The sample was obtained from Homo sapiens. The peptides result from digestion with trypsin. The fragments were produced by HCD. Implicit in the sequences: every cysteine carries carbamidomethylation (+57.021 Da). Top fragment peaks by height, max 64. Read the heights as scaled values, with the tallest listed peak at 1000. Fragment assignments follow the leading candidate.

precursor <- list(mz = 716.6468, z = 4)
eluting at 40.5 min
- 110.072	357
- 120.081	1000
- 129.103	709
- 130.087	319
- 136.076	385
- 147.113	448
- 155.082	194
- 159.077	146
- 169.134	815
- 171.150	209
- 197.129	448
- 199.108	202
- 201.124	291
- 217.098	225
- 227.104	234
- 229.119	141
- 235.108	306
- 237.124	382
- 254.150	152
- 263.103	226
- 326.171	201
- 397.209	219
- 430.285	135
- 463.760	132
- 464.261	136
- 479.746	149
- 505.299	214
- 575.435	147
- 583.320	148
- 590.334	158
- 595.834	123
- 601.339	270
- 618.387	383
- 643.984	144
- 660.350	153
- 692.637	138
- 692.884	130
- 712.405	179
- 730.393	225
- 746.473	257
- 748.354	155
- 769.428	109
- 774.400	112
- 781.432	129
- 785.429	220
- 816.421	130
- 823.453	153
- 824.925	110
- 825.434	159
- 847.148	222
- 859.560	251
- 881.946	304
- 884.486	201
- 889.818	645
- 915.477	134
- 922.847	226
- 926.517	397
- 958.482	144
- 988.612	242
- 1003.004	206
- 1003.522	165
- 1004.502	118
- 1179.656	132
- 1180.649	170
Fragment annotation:
147.113 → y1
505.299 → y5
618.387 → y6
746.473 → y7
859.560 → y8
430.285 → y8++
988.612 → y9
785.429 → y21+++
889.818 → y24+++
922.847 → y25+++
197.129 → b2
326.171 → b3
397.209 → b4
595.834 → b11++
660.350 → b12++
774.400 → b14++
824.925 → b15++
881.946 → b16++
1003.004 → b18++
129.103 → y1-H2O
130.087 → y1-NH3
201.124 → y4-NH3++
816.421 → b15-NH3++
169.134 → a2
159.077 → internal SA
199.108 → internal EP-CO
227.104 → internal EP
229.119 → internal VE
Sequence: PVEAIKRPSPDEPMTNLELKISASLK
How sure: 99%
Modifications: none; Chemical formula: C126H215N33O40S; Theoretical neutral mass: 2862.5525 Da; Explained intensity: 50%; Cleavages seen: 16 of 25; Protein: Cysteine and histidine-rich domain-containing protein 1 (CHORDC1, Q9UHD1); Taxon: Homo sapiens; Observed mass: 2862.558 Da; Order not shown by the fragments: K6-D11, P13-M14, S22-L25